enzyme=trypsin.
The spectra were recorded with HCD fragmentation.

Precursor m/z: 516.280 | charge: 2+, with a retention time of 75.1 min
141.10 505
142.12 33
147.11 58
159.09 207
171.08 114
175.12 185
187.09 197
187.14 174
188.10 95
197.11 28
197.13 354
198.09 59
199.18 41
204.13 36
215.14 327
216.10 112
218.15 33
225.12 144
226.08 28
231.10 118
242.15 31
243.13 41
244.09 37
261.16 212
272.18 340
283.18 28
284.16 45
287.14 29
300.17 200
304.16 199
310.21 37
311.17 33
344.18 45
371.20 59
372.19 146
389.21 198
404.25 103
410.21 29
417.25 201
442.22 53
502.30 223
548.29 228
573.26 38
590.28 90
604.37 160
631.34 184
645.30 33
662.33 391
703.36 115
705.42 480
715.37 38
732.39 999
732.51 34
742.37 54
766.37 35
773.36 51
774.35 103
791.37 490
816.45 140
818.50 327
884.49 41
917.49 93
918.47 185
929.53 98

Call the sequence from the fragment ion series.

The precursor appears at m/z 516.280 with charge 2+; its neutral mass is 1030.545 Da.

y ladder, starting at 19.018 for water plus a proton, read from the C-terminus:
y1 147.11: +128.09 = K
y2 204.13: +57.02 = G
y3 261.16: +57.03 = G
y4 389.21: +128.05 = Q
y5 502.30: +113.09 = L/I
y6 631.34: +129.04 = E
y7 732.39: +101.05 = T
y8 918.47: +186.08 = W
From the final y ion to the whole peptide (MH+): 113.08 = L/I

Assigned peptide LWTEIQGGK, theoretical mass 1030.545 Da. The steps do not tell L from I, so the letters chosen there are not shown by the ladders.

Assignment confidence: very strong, 99%
Peak assignments: y7+ 732.39, a2+ 272.18, y5+ 502.30, y3+ 261.16, immonium W 159.09, b2+ 300.17, y4+ 389.21, y8+ 918.47, y6+ 631.34, y4-NH3+ 372.19, y4-H2O+ 371.20, y1+ 147.11, internal TEI 344.18, y7-NH3+ 715.37, y2+ 204.13
Probably co-isolated: ELENMIER [z=2] - y1+ 175.12, b2+ 243.13, y2+ 304.16, y3+ 417.25, y4+ 548.29, y5+ 662.33, y6+ 791.37